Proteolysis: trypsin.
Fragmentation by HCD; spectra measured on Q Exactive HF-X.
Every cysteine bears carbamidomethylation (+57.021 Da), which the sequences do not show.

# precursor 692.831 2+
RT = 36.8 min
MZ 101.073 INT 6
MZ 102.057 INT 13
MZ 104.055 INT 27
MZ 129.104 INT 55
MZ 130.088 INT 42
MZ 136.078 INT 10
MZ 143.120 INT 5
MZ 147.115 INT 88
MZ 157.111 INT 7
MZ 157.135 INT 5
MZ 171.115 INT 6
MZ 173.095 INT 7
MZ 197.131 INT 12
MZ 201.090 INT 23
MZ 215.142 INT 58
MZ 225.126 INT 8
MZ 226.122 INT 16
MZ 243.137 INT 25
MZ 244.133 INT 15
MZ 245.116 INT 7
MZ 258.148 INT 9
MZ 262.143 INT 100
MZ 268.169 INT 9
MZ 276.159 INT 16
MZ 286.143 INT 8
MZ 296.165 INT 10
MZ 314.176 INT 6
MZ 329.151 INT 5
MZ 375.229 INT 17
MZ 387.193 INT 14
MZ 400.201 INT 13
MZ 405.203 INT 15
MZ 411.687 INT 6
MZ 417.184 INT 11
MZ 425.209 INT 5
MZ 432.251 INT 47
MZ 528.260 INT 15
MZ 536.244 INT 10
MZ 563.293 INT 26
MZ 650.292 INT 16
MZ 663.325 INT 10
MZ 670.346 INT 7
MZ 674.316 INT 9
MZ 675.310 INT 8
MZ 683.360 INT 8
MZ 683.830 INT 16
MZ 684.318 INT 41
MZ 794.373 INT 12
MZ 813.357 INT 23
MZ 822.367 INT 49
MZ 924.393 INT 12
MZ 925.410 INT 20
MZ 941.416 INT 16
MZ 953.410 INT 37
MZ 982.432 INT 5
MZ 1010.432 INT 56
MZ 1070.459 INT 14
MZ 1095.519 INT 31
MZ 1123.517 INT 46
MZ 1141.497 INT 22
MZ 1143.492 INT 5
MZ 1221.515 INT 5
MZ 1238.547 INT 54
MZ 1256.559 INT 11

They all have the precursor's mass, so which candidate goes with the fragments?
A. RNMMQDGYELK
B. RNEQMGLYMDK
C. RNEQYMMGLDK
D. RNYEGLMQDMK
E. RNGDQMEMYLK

RNEQYMMGLDK, candidate C.

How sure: 0.99
What each peak is:
101.073	immonium Q
102.057	immonium E
104.055	immonium M
129.104	y1-H2O
130.088	y1-NH3
136.078	immonium Y
143.120	internal-GL-CO
147.115	y1
171.115	internal-GL
244.133	y2-H2O
245.116	y2-NH3
262.143	y2
286.143	internal-GLD
375.229	y3
400.201	b3
411.687	b6++
417.184	internal-MGLD
432.251	y4
528.260	b4
563.293	y5
683.830	p-H2O++
684.318	p-NH3++
794.373	a6
822.367	b6
925.410	a7
953.410	b7
982.432	a8
1010.432	b8
1095.519	a9
1123.517	b9
1221.515	b10-NH3
1238.547	b10